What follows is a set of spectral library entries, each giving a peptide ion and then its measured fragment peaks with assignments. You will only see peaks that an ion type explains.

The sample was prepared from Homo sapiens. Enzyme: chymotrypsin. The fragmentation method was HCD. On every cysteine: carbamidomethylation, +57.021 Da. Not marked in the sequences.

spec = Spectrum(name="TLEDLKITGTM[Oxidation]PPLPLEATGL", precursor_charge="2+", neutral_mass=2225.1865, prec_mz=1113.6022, peaks={173.09: (36, "internal AT"), 183.15: (70, "internal PL-CO"), 187.14: (67, "a2"), 189.12: (42, "y2"), 197.13: (64, "b2-H2O"), 211.14: (71, "internal PL"), 215.14: (82, "b2"), 290.17: (54, "y3"), 308.20: (73, "internal PPL"), 340.19: (182, "internal PLE"), 411.22: (156, "internal PLEA"), 459.21: (69, "b4"), 490.25: (42, "y5"), 512.27: (110, "internal PLEAT"), 518.33: (47, "internal PPLPL"), 544.30: (43, "a5"), 569.29: (37, "internal PLEATG"), 572.29: (98, "b5"), 647.38: (77, "internal PPLPLE"), 682.38: (115, "b6-H2O"), 700.39: (567, "b6"), 795.46: (52, "b7-H2O"), 813.47: (200, "b7"), 910.52: (55, "y9"), 914.52: (126, "b8"), 971.55: (44, "b9"), 989.57: (71, "y10-H2O"), 1007.58: (999, "y10"), 1072.59: (85, "b10"), 1154.62: (54, "y11"), 1155.63: (130, "b11-CH4SO"), 1201.61: (165, "b11-H2O"), 1219.63: (331, "b11"), 1312.68: (56, "y13"), 1413.73: (35, "b13"), 1462.82: (89, "y15-CH4SO"), 1508.80: (69, "b14-H2O"), 1509.81: (70, "b14-H2O M+1"), 1526.82: (335, "b14"), 1736.95: (37, "b16")})
Confidence: confident

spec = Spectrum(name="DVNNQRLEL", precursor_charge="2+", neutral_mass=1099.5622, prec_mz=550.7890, peaks={132.10: (126, "y1"), 187.11: (999, "a2"), 215.10: (260, "b2"), 229.09: (35, "internal NN"), 243.13: (214, "y2-H2O"), 261.15: (25, "y2"), 329.15: (51, "b3"), 364.18: (40, "b6 2+"), 435.23: (29, "y7-NH3 2+"), 443.19: (21, "b4"), 443.74: (27, "y7 2+"), 476.73: (21, "b8-NH3 2+"), 513.25: (48, "internal NNQR"), 527.30: (21, "internal QRLE"), 530.33: (135, "y4"), 658.39: (176, "y5"), 710.32: (47, "b6-NH3"), 727.35: (122, "b6"), 772.43: (292, "y6"), 812.44: (57, "a7"), 823.41: (27, "b7-NH3"), 840.43: (104, "b7"), 868.47: (21, "y7-H2O"), 869.45: (179, "y7-NH3"), 886.48: (816, "y7"), 941.48: (22, "a8"), 952.45: (36, "b8-NH3"), 969.48: (117, "b8")})
Confidence: confident

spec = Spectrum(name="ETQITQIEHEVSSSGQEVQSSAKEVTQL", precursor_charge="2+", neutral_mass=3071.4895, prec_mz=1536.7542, peaks={341.15: (74, "b3-H2O"), 359.16: (96, "b3"), 454.23: (50, "b4-H2O"), 472.24: (86, "b4"), 555.28: (79, "b5-H2O"), 573.29: (55, "b5"), 683.34: (76, "b6-H2O"), 701.35: (71, "b6"), 717.42: (202, "y6"), 788.45: (134, "y7"), 796.42: (59, "b7-H2O"), 814.43: (117, "b7"), 875.49: (130, "y8"), 943.48: (74, "b8"), 962.52: (236, "y9"), 1073.55: (98, "y10-NH3"), 1080.54: (147, "b9"), 1090.58: (174, "y10"), 1189.65: (132, "y11"), 1209.58: (286, "b10"), 1290.64: (84, "b11-H2O"), 1298.12: (114, "b24-H2O 2+"), 1301.14: (119, "y24 2+"), 1307.12: (344, "b24 2+"), 1308.65: (419, "b11"), 1318.69: (78, "y12"), 1347.65: (96, "b25-H2O 2+"), 1356.66: (431, "b25 2+"), 1377.67: (74, "b12-H2O"), 1395.68: (150, "b12"), 1398.18: (99, "b26-H2O 2+"), 1407.18: (135, "b26 2+"), 1462.20: (72, "b27-H2O 2+"), 1464.70: (66, "b13-H2O"), 1471.21: (221, "b27 2+"), 1482.71: (68, "b13"), 1503.77: (118, "y14"), 1527.75: (999, "prec-H2O 2+"), 1551.73: (59, "b14-H2O"), 1569.74: (67, "b14"), 1590.80: (90, "y15"), 1677.83: (103, "y16"), 1754.82: (86, "b16"), 1764.87: (210, "y17"), 1863.94: (103, "y18"), 1883.87: (127, "b17"), 1964.92: (49, "b18-H2O"), 1982.94: (198, "b18"), 1992.98: (74, "y19")})
Confidence: confident

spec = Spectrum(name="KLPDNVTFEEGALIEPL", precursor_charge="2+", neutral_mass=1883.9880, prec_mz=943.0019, peaks={199.18: (23, "internal LI-CO"), 227.18: (29, "internal LI"), 229.16: (999, "y2"), 242.19: (22, "b2"), 243.13: (41, "internal IE"), 277.12: (25, "internal FE"), 340.19: (88, "y3-H2O"), 358.20: (59, "y3"), 426.20: (44, "internal PDNV"), 615.81: (94, "b11 2+"), 642.32: (29, "b12-H2O 2+"), 651.32: (155, "b12 2+"), 667.38: (38, "b6"), 698.86: (24, "b13-H2O 2+"), 699.36: (24, "b13-NH3 2+"), 707.87: (67, "b13 2+"), 768.43: (28, "b7"), 915.50: (47, "b8"), 1044.54: (48, "b9"), 1230.60: (40, "b11"), 1283.63: (31, "b12-H2O"), 1301.64: (307, "b12"), 1386.73: (30, "a13"), 1396.71: (26, "b13-H2O"), 1414.72: (277, "b13"), 1527.81: (185, "b14"), 1638.84: (33, "b15-H2O"), 1639.84: (36, "b15-NH3"), 1656.85: (338, "b15")})
Confidence: confident